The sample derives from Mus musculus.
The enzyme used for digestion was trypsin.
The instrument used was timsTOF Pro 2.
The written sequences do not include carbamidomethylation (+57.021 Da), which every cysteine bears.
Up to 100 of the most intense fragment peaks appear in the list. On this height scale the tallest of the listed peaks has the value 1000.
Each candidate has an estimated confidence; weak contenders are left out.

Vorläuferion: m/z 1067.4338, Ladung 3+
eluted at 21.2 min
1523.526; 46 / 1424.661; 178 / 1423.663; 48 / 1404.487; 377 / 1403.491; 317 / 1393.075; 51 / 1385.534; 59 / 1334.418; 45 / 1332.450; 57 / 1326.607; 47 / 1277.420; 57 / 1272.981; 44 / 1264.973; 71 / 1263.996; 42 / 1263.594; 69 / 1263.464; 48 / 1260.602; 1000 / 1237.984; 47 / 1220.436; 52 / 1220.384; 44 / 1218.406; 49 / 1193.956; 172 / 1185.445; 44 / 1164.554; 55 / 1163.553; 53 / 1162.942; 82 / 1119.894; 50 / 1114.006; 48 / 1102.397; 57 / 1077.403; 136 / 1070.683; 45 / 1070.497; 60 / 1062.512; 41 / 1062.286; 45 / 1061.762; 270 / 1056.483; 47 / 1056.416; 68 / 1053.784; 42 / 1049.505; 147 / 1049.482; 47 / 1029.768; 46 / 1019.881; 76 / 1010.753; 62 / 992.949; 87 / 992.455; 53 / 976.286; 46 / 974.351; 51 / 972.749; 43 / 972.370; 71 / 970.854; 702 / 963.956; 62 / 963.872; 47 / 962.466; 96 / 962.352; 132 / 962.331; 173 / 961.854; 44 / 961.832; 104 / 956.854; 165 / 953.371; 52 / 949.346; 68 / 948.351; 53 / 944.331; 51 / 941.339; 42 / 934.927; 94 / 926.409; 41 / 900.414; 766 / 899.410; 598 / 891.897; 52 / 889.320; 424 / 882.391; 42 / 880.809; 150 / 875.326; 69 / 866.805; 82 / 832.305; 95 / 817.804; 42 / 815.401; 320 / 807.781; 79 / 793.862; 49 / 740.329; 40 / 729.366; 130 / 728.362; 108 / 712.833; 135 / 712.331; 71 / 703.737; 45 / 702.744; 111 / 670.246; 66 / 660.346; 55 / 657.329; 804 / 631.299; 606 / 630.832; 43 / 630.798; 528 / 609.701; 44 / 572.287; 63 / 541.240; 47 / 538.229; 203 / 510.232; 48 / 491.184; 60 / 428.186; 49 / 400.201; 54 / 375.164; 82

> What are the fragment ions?
m/z 375.164: int(PNY)
m/z 538.229: int(PNYY)
m/z 609.701: b10(2+)
m/z 630.798: y11(2+)
m/z 631.299: y11(2+) isotope
m/z 657.329: y5
m/z 712.331: y12(2+)
m/z 728.362: y6
m/z 793.862: y13(2+)
m/z 807.781: b15(2+)
m/z 815.401: y7
m/z 880.809: b16-NH3(2+)
m/z 889.320: b16(2+)
m/z 899.410: y15(2+)
m/z 926.409: y16-NH3(2+)
m/z 934.927: y16(2+)
m/z 961.854: b17-H2O(2+)
m/z 962.331: b17-NH3(2+)
m/z 962.466: y8
m/z 970.854: b17(2+)
m/z 976.286: b8
m/z 1049.505: y9
m/z 1061.762: parent-NH3(3+)
m/z 1163.553: y10
m/z 1164.554: y10 isotope
m/z 1218.406: b10
m/z 1260.602: y11
m/z 1263.464: b23-H2O(2+)
m/z 1263.996: b23-NH3(2+)
m/z 1332.450: b12
m/z 1385.534: b25(2+)
m/z 1403.491: b13
m/z 1404.487: b13 isotope
m/z 1423.663: y12

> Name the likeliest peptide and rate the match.
DGPM[Oxidation]CM[Oxidation]HDNQGGAPNYYPNSFSAPEQQR (high)

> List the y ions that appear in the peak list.
y5, y6, y7, y8, y9, y10, y11, y12, y13, y15 and y16.

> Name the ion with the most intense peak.
At m/z 1260.602: y11, corresponding to the last 11 residues (PNSFSAPEQQR), charge 1+.

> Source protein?
Catalase (Cat, P24270), residues 389 to 416.

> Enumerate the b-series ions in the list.
b8, b10, b12, b13, b15, b16, b17 and b25.